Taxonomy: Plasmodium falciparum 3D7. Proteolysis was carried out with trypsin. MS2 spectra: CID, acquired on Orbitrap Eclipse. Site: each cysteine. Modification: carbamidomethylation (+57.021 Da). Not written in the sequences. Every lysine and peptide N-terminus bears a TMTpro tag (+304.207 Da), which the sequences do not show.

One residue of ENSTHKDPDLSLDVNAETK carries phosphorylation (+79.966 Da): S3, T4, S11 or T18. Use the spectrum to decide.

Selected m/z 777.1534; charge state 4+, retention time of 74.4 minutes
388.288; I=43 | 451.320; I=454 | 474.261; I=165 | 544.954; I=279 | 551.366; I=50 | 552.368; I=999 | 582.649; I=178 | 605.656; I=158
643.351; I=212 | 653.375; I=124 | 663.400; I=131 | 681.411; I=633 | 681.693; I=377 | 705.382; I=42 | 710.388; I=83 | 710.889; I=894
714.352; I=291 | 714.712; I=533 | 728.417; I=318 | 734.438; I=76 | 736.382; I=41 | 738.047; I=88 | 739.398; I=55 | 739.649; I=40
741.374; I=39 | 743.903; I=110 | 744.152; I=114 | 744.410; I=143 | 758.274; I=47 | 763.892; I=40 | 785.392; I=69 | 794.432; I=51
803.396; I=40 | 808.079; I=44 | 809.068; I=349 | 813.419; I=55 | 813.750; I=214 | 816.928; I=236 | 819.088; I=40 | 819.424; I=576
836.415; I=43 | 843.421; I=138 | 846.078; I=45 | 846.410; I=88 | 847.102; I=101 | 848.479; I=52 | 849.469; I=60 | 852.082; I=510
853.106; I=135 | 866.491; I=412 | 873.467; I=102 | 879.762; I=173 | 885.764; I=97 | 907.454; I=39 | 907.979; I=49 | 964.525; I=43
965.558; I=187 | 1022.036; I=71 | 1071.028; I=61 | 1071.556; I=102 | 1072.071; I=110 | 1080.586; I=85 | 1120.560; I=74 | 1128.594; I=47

ion(s): b9+++ at 544.954, b7++ at 710.889 and b9++ at 816.928 | fits: S11 | does not fit: T4. The observation of y2 at 552.368, y3 at 681.411 and b17+++ at 852.082 is consistent with S11 and inconsistent with T18. Compatible with b9+++ at 544.954, b7++ at 710.889 and b9++ at 816.928: S11. Not compatible: S3. The site is S11, and the peptide is written ENSTHKDPDLS[Phospho]LDVNAETK.

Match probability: 99%
Peaks accounted for:
m/z 451.320: y1
m/z 552.368: y2
m/z 681.411: y3
m/z 866.491: y5
m/z 965.558: y6
m/z 1080.586: y7
m/z 843.421: y12++
m/z 736.382: b4
m/z 653.375: b6++
m/z 710.889: b7++
m/z 474.261: b7+++
m/z 816.928: b9++
m/z 544.954: b9+++
m/z 873.467: b10++
m/z 582.649: b10+++
m/z 1071.028: b13++
m/z 714.352: b13+++
m/z 1120.560: b14++
m/z 785.392: b15+++
m/z 809.068: b16+++
m/z 852.082: b17+++
m/z 885.764: b18+++
m/z 663.400: y3-H2O
m/z 734.438: y4-H2O
m/z 848.479: y5-H2O
m/z 849.469: y5-NH3
m/z 794.432: y12-H3PO4++
m/z 907.979: b11-H3PO4++
m/z 964.525: b12-H3PO4++
m/z 1022.036: b13-H3PO4++
m/z 1128.594: b15-H3PO4++